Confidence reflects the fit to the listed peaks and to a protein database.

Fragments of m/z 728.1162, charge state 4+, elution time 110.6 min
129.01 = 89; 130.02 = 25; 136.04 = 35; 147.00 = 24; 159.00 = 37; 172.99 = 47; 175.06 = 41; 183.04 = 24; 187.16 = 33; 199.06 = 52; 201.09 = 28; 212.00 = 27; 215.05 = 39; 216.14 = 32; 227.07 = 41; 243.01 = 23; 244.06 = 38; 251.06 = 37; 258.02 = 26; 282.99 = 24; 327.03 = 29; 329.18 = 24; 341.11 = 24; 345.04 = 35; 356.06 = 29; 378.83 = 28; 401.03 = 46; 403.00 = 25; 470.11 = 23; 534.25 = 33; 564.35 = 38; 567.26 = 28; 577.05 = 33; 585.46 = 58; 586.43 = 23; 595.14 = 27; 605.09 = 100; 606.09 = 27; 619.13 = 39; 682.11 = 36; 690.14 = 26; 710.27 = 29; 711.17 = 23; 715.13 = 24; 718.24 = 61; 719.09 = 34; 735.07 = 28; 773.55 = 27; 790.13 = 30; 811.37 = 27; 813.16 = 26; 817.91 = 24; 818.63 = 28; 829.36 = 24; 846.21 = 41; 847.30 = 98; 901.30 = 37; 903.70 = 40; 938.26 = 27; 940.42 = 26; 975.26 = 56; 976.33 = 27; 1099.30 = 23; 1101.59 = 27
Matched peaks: {"y1": 175.06, "b3-H2O": 327.03, "b3": 345.04, "y3": 403.00, "y4": 534.25, "b5": 595.14, "y5": 605.09, "y5 isotope": 606.09, "b6-H2O": 690.14, "y6": 718.24, "y6 isotope": 719.09, "b14²⁺": 790.13, "y7-NH3": 829.36, "y7": 846.21, "b15²⁺": 847.30, "b16²⁺": 903.70, "b8": 938.26, "y8": 975.26, "y8 isotope": 976.33, "y19²⁺": 1101.59}
Best candidate: DTQLHLDDAIRGQDDLKEQLAMVER (prob. 0.99)
Mods: none | Formula: C121H201N37O44S | Error: +0.3 ppm | Explained intensity: 36% | Bonds covered: 14 of 24 | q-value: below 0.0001 | Source protein: Myosin-4 (MYH4, Q9Y623) | Residues whose order the peaks leave open: D1-Q3, L4-H5, A9-D14, V23-E24

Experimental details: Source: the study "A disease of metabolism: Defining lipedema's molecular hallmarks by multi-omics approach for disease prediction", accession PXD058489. Derived from Homo sapiens. Experimental condition: run type: fraction series; material: subcutaneous adipose tissue; fraction: gel slice 1. Proteins were digested with trypsin. Mass spectrometer used: Orbitrap Fusion Lumos. Low-resolution MS/MS; allow 0.5 m/z on fragment masses.